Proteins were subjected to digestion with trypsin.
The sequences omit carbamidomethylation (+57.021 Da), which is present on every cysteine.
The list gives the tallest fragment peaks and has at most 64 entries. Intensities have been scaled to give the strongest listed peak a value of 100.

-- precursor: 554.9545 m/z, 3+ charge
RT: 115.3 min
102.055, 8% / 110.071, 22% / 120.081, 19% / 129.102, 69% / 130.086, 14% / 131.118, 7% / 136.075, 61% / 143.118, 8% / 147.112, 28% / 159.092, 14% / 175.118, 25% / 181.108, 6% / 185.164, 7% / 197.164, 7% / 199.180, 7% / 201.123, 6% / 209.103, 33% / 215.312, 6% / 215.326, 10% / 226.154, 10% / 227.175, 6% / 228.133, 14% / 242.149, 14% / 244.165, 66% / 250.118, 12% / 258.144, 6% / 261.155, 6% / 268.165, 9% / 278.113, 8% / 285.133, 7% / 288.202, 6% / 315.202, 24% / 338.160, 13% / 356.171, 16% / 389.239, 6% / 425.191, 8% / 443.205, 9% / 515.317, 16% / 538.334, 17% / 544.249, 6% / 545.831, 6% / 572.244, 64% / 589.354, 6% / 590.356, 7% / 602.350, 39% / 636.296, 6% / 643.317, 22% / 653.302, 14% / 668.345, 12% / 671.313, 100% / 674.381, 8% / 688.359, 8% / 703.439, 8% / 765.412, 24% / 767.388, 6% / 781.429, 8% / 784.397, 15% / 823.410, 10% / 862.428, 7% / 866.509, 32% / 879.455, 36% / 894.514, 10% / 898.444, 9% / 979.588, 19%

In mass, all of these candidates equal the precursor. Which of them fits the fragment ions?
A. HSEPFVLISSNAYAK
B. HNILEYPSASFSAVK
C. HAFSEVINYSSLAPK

C (HAFSEVINYSSLAPK).

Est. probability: 0.99
Interpreted peaks: 147.112: y1, 244.165: y2, 315.202: y3, 515.317: y5, 602.350: y6, 765.412: y7, 879.455: y8, 209.103: b2, 356.171: b3, 443.205: b4, 572.244: b5, 671.313: b6, 784.397: b7, 898.444: b8, 129.102: y1-H2O, 130.086: y1-NH3, 226.154: y2-H2O, 862.428: y8-NH3, 338.160: b3-H2O, 425.191: b4-H2O, 653.302: b6-H2O, 181.108: a2, 544.249: a5, 643.317: a6, 201.123: SL internal, 228.133: IN internal, 250.118: NY-CO internal, 278.113: NY internal, 102.055: imm. E, 110.071: imm. H, 120.081: imm. F, 136.075: imm. Y